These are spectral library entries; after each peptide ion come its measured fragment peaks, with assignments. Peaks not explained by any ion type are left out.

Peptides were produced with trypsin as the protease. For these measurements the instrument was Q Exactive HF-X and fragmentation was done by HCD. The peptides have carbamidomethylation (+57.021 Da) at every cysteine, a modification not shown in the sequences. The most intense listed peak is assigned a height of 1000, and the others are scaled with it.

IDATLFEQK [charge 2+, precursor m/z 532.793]
[120.083,459] Imm-F
[129.104,586] y1-H2O
[130.088,377] y1-NH3
[147.115,706] y1
[201.126,629] a2
[229.122,1000] b2
[257.164,159] y2-H2O
[258.147,240] y2-NH3
[275.175,315] y2
[300.159,115] b3
[383.198,189] b4-H2O
[386.210,225] y3-H2O
[401.210,153] b4
[404.219,174] y3
[551.290,473] y4
[664.375,335] y5
[765.426,311] y6
[836.463,665] y7
[951.490,774] y8
Match probability: 99%

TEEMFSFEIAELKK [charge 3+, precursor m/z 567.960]
[102.057,243] Imm-E
[104.055,89] Imm-M
[120.083,1000] Imm-F
[129.104,367] y1-H2O
[130.088,102] y1-NH3
[147.115,211] y1
[157.136,56] int IA-CO
[185.130,63] int IA
[203.106,869] a2
[207.116,166] int FS-CO
[213.089,70] b2-H2O
[231.101,571] b2
[233.099,210] int EM-CO
[235.111,110] int FS
[242.189,116] int LK
[259.095,98] int EE
[261.094,205] int EM
[275.211,143] y2
[277.123,80] int FE
[314.176,98] int EIA
[360.145,165] b3
[364.157,63] int SFE
[388.297,174] y3
[489.295,77] y8++
[491.191,58] b4
[517.343,148] y4
[532.810,96] y9++
[588.380,398] y5
[606.344,114] y10++
[671.868,92] y11++
[701.466,317] y6
[707.278,53] b6-H2O
[727.379,96] y12-H2O++
[736.392,84] y12++
[830.509,288] y7
[977.582,180] y8
[1064.615,300] y9
[1211.682,132] y10
Match probability: 99%

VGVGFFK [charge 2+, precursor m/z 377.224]
[120.083,172] Imm-F
[129.104,196] a2
[130.088,45] y1-NH3
[147.115,112] y1
[157.099,225] b2
[177.105,35] int GF-CO
[205.100,33] int GF
[214.122,48] int GVG
[256.170,12] b3
[276.174,57] y2-H2O
[294.185,324] y2
[299.177,15] y5++
[304.170,57] int VGF
[352.171,21] int GFF
[361.192,60] int GVGF
[423.245,22] y3-H2O
[441.255,69] y3
[480.267,82] y4-H2O
[498.278,366] y4
[597.348,235] y5
[654.370,1000] y6
Match probability: 99%